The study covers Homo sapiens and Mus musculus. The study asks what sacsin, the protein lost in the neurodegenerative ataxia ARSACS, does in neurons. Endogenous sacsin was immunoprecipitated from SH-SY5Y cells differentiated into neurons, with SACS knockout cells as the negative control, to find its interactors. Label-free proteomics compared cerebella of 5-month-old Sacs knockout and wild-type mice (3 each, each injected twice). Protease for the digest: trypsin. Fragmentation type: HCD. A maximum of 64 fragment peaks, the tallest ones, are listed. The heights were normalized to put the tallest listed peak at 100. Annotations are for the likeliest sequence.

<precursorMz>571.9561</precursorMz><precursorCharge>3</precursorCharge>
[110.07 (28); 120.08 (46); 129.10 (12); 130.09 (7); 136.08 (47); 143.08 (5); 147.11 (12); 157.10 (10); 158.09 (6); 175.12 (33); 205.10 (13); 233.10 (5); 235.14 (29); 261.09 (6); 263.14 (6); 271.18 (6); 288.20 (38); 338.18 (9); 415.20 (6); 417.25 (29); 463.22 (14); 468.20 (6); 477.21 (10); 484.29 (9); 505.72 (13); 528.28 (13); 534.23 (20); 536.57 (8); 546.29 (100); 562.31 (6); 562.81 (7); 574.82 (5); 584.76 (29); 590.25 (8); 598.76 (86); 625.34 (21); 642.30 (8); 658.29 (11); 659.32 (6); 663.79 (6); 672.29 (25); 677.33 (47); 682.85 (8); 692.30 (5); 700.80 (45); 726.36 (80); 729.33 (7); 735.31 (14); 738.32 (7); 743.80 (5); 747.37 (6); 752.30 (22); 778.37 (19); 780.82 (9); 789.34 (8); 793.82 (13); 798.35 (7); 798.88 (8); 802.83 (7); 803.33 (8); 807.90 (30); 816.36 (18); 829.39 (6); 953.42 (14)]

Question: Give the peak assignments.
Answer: 175.12 y1 +R, 338.18 y2 +Y, 625.34 y10 2+, 682.85 y11 2+ +D, 726.36 y12 2+ +S, 807.90 y13 2+ +Y, 263.14 b2 +VY, 158.09 y1-NH3, 235.14 a2, 136.08 imm Y

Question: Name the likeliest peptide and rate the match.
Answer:
* VYSDTVQGQLREYR [secure]